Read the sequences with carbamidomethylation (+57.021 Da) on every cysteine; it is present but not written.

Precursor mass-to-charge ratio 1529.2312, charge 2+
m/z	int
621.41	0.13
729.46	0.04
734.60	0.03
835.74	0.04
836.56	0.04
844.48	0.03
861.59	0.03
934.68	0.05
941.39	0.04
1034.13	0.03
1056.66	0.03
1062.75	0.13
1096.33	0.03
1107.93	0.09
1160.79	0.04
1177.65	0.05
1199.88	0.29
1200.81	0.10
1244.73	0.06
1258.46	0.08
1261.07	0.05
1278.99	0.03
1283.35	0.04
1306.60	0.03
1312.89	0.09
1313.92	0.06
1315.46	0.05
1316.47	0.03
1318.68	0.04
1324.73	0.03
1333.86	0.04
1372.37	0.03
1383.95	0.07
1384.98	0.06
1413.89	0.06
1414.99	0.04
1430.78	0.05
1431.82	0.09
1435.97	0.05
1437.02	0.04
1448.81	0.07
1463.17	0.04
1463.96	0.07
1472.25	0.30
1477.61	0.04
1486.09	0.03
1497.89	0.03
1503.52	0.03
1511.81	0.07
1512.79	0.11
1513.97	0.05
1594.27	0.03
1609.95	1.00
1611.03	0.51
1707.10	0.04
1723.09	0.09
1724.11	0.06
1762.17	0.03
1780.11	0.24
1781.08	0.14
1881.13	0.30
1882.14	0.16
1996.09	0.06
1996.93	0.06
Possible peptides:
* DAQNNWDFWTGLPEALHQVTILMSDR | 0.99
Modified residues: none
Formula: C136H201N37O42S
Calculated monoisotopic mass: 3056.4451 Da
Error: +0.9 ppm
Intensity explained: 77%
Backbone bonds with an ion: 19 of 25
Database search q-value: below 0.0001
Interpreted peaks:
m/z 621.41: y(5)+
m/z 729.46: b(6)+
m/z 734.60: y(6)+
m/z 835.74: y(7)+
m/z 844.48: b(7)+
m/z 934.68: y(8)+
m/z 941.39: y(17)++
m/z 1034.13: y(18)++
m/z 1062.75: y(9)+
m/z 1107.93: y(19)++
m/z 1177.65: b(9)+
m/z 1199.88: y(10)+
m/z 1200.81: y(10)+ M+1
m/z 1258.46: y(21)++
m/z 1312.89: y(11)+
m/z 1313.92: y(11)+ M+1
m/z 1315.46: y(22)++
m/z 1318.68: b(11)-NH3+
m/z 1372.37: y(23)++
m/z 1383.95: y(12)+
m/z 1384.98: y(12)+ M+1
m/z 1430.78: b(12)-H2O+
m/z 1431.82: b(12)-NH3+
m/z 1448.81: b(12)+
m/z 1512.79: y(13)+
m/z 1513.97: y(13)+ M+1
m/z 1609.95: y(14)+
m/z 1611.03: y(14)+ M+1
m/z 1723.09: y(15)+
m/z 1724.11: y(15)+ M+1
m/z 1762.17: y(16)-H2O+
m/z 1780.11: y(16)+
m/z 1781.08: y(16)+ M+1
m/z 1881.13: y(17)+
m/z 1882.14: y(17)+ M+1
m/z 1996.09: b(17)+
m/z 1996.93: b(17)+ M+1

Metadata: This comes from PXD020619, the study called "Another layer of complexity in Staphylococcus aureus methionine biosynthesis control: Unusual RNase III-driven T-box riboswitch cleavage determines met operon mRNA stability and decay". Sample source (organism): Staphylococcus aureus subsp. aureus str. Newman. Sample conditions: strain: Newman; material: cells; medium: chemically defined medium without methionine; treatment: methionine addition after methionine deprivation; dose: 10 mM methionine; time: 240 min after methionine addition; method: Orbitrap Elite, label-free. Proteins were subjected to digestion with trypsin. The fragmentation method was CID. Fragment masses are of low resolution, good to about 0.5 m/z.